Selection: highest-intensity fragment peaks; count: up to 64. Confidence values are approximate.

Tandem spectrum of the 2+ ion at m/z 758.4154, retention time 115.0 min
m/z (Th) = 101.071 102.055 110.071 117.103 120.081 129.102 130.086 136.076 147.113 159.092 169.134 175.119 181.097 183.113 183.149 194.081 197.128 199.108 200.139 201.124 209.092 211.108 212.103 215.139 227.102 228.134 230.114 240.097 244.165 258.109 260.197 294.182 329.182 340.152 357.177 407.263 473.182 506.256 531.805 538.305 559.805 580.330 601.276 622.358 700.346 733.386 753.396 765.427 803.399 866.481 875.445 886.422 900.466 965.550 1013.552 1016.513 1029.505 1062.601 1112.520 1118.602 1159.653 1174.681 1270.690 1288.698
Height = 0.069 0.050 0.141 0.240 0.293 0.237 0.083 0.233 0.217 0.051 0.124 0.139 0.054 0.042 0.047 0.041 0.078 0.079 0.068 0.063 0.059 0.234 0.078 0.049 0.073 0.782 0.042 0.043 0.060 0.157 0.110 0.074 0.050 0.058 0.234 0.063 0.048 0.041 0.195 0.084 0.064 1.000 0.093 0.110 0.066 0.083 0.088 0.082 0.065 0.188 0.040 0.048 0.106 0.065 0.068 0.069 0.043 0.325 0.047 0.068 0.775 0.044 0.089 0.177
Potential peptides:
- VQEPPVTNIMFLK (prob. 99%)
Molecular formula: C70H114N16O19S
Intensity explained: 75%
Bonds covered: 10 of 12
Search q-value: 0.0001
Precursor neutral mass: 1514.816 Da
Order taken from the database: V1-Q2, N8-I9
Labelled peaks: 147.113: y1, 260.197: y2, 407.263: y3, 538.305: y4, 765.427: y6, 866.481: y7, 965.550: y8, 1062.601: y9, 531.805: y9^2+, 1159.653: y10, 580.330: y10^2+, 1288.698: y11, 228.134: b2, 357.177: b3, 129.102: y1-H2O, 130.086: y1-NH3, 1270.690: y11-H2O, 211.108: b2-NH3, 340.152: b3-NH3, 733.386: b7-H2O, 200.139: a2, 329.182: a3, 169.134: internal PV-CO, 183.113: internal VT-H2O, 197.128: internal PV, 199.108: internal EP-CO, 201.124: internal VT, 209.092: internal EP-H2O, 227.102: internal EP, 230.114: internal QE-CO, 240.097: internal QE-H2O, 258.109: internal QE, 294.182: internal PPV, 622.358: internal PPVTNI, 101.071: imm(Q), 102.055: imm(E), 120.081: imm(F)

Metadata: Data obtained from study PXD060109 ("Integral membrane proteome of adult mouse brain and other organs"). Species: Mus musculus. Conditions of this sample: genotype: wild type; material: intestine; extract: integral membrane fraction (carbonate-extracted); time: adult. Proteins were digested with trypsin.